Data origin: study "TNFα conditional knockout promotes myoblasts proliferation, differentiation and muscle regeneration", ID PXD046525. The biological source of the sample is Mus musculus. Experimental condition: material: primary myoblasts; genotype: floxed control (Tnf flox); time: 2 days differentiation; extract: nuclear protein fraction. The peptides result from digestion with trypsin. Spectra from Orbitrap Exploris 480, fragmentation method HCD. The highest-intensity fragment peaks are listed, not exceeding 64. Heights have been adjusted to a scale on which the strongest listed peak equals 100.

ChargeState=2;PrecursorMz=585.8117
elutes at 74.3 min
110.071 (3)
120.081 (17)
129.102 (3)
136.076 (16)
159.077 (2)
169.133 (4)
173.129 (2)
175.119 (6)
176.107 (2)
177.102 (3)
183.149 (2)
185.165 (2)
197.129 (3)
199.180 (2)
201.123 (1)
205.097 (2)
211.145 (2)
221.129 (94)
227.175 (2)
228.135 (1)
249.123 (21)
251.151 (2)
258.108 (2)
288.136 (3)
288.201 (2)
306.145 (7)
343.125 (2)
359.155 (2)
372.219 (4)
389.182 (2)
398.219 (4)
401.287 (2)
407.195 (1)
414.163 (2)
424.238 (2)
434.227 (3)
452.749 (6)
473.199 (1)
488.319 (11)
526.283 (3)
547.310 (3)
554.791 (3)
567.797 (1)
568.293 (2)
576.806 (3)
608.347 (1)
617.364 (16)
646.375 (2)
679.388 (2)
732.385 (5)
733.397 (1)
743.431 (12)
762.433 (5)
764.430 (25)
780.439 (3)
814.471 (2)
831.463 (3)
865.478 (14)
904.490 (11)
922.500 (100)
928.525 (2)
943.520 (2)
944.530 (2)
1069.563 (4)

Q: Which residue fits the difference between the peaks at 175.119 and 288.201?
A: Observed 113.082, residue mass 113.084, matched to leucine or isoleucine (L/I).

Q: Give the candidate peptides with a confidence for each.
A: TFGTFESLLR
Match probability: 0.99

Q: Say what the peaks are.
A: 120.081 [imm(F)]; 159.077 [int(GT)]; 173.129 [int(SL-CO)]; 175.119 [y1]; 177.102 [int(FG-CO)]; 199.180 [int(LL-CO)]; 201.123 [int(SL)]; 205.097 [int(FG)]; 221.129 [a2]; 227.175 [int(LL)]; 249.123 [b2]; 288.136 [b3-H2O]; 288.201 [y2]; 306.145 [b3]; 389.182 [b4-H2O]; 401.287 [y3]; 407.195 [b4]; 424.238 [y7-H2O^2]; 452.749 [y8-H2O^2]; 488.319 [y4]; 526.283 [y9-H2O^2]; 576.806 [precursor-H2O^2]; 617.364 [y5]; 764.430 [y6]; 865.478 [y7]; 904.490 [y8-H2O]; 922.500 [y8]; 1069.563 [y9]